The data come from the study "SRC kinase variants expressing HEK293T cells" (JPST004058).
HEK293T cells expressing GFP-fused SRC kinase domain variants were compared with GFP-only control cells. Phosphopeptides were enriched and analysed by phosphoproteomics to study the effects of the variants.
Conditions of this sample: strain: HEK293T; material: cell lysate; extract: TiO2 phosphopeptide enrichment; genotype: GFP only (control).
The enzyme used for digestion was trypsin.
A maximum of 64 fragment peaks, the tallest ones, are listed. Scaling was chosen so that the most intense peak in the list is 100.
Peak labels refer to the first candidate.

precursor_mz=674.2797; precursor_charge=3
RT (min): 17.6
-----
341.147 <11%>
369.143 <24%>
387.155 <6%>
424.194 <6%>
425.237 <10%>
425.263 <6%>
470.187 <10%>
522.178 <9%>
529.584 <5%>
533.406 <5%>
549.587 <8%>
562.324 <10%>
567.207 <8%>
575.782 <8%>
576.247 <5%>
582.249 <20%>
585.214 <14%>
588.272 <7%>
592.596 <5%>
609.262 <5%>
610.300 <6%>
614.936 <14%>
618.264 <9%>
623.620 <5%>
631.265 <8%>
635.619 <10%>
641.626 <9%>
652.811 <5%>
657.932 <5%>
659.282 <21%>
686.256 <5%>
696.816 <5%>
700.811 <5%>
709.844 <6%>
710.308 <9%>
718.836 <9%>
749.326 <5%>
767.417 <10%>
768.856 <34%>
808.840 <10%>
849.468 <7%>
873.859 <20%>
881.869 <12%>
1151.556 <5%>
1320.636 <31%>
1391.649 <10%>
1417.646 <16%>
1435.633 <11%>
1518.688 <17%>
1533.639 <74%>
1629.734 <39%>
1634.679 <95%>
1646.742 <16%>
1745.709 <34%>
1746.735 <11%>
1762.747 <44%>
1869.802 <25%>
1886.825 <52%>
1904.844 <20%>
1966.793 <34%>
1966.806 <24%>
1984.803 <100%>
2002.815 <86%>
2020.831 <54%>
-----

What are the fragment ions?
1634.68 [y14], 1533.64 [y13], 2020.83 [precursor], 1762.75 [y15], 1745.71 [y15-NH3], 768.86 [y14-H3PO4++], 1320.64 [y12-H3PO4], 369.14 [b3-H2O], 659.28 [y11++], 585.21 [b5-H2O], 881.87 [y15++], 1435.63 [y13-H3PO4], 425.24 [y7++], 808.84 [y14-H2O++], 470.19 [b4-H2O], 562.32 [y4], 641.63 [precursor-H3PO4+++], 575.78 [y10++], 631.27 [y16+++], 849.47 [y7], 610.30 [y11-H3PO4++], 387.16 [b3], 425.26 [y3], 700.81 [y12-H2O++], 686.26 [b6-H2O]

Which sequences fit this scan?
EEQTDTS(ph)DGESVTHHIR
How sure: 0.99